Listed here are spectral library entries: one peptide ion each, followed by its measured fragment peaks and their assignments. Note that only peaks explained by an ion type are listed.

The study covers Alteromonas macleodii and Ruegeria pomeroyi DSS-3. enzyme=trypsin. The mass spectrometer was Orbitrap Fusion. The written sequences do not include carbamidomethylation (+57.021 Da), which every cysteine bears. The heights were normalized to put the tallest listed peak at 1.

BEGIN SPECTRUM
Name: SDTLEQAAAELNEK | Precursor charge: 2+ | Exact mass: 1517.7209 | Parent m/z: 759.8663
Peak m/z | Intensity | assignment
----- | ----- | -----
304.113 | 1.000 | b3+
286.103 | 0.861 | b3-H2O+
845.434 | 0.753 | y8+
774.397 | 0.750 | y7+
1102.535 | 0.597 | y10+
703.360 | 0.552 | y6+
390.197 | 0.502 | y3+
503.281 | 0.478 | y4+
973.492 | 0.455 | y9+
956.467 | 0.435 | y9-NH3+
203.066 | 0.375 | b2+
632.324 | 0.338 | y5+
399.187 | 0.327 | b4-H2O+
187.144 | 0.325 | TL-CO internal
371.192 | 0.287 | LEQ internal
215.139 | 0.251 | TL internal
373.171 | 0.203 | y3-NH3+
258.108 | 0.172 | EQ internal
243.133 | 0.160 | LE internal
240.097 | 0.144 | EQ-H2O internal
417.197 | 0.142 | b4+
1084.524 | 0.142 | y10-H2O+
276.155 | 0.141 | y2+
258.144 | 0.138 | y2-H2O+
311.134 | 0.136 | EQA-H2O internal
546.240 | 0.131 | b5+
1215.620 | 0.128 | y11+
528.229 | 0.127 | b5-H2O+
344.181 | 0.100 | TLE internal
955.481 | 0.100 | y9-H2O+
272.123 | 0.091 | AAE internal
389.202 | 0.089 | a4+
276.119 | 0.082 | a3+
201.087 | 0.081 | AE internal
175.071 | 0.080 | a2+
197.128 | 0.079 | TL-H2O internal
217.081 | 0.076 | DT internal
614.316 | 0.076 | y5-H2O+
343.160 | 0.075 | AAAE internal
745.335 | 0.072 | b7+
244.092 | 0.068 | NE internal
357.176 | 0.066 | ELN internal
199.071 | 0.065 | DT-H2O internal
326.172 | 0.054 | TLE-H2O internal
353.181 | 0.053 | LEQ-H2O internal
329.145 | 0.052 | EQA internal
727.322 | 0.048 | b7-H2O+
518.244 | 0.047 | a5+
314.170 | 0.047 | AEL internal
END SPECTRUM
Confidence: 99%

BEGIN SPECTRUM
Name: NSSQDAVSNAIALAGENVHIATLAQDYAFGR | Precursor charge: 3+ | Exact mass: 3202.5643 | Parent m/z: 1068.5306
Peak m/z | Intensity | assignment
----- | ----- | -----
1212.602 | 1.000 | y11+
1462.744 | 0.660 | y13+
202.082 | 0.653 | b2+
613.309 | 0.626 | y5+
1325.686 | 0.468 | y12+
1059.042 | 0.463 | y20++
927.431 | 0.448 | y8+
1141.559 | 0.398 | y10+
1861.933 | 0.390 | y17+
1040.514 | 0.308 | y9+
1115.582 | 0.294 | y21++
966.983 | 0.270 | y18++
331.124 | 0.257 | SQD internal
1208.626 | 0.223 | y23++ M+1
1301.182 | 0.222 | y25++
273.119 | 0.221 | SNA internal
931.468 | 0.215 | y17++
1151.093 | 0.213 | y22++
532.200 | 0.199 | b5+
174.087 | 0.192 | a2+
1023.524 | 0.189 | y19++
399.163 | 0.189 | b4-H2O+
586.209 | 0.183 | b6-NH3+
244.093 | 0.182 | QD internal
856.397 | 0.179 | y7+
175.119 | 0.177 | y1+
685.278 | 0.171 | b7-NH3+
603.234 | 0.163 | b6+
1675.852 | 0.161 | y15+
1243.138 | 0.157 | y24-NH3++
1394.204 | 0.155 | y27++
402.161 | 0.151 | SQDA internal
450.245 | 0.150 | y4+
315.130 | 0.150 | QDA internal
585.224 | 0.148 | b6-H2O+
974.418 | 0.147 | b10+
271.103 | 0.147 | b3-H2O+
1336.698 | 0.147 | y26++
702.298 | 0.137 | b7+
232.140 | 0.131 | y2+
728.333 | 0.128 | y6+
372.189 | 0.125 | AVSN internal
216.099 | 0.117 | SQ internal
514.189 | 0.117 | b5-H2O+
1208.132 | 0.114 | y23++
2046.021 | 0.112 | y19+
515.174 | 0.112 | b5-NH3+
END SPECTRUM
Confidence: 99%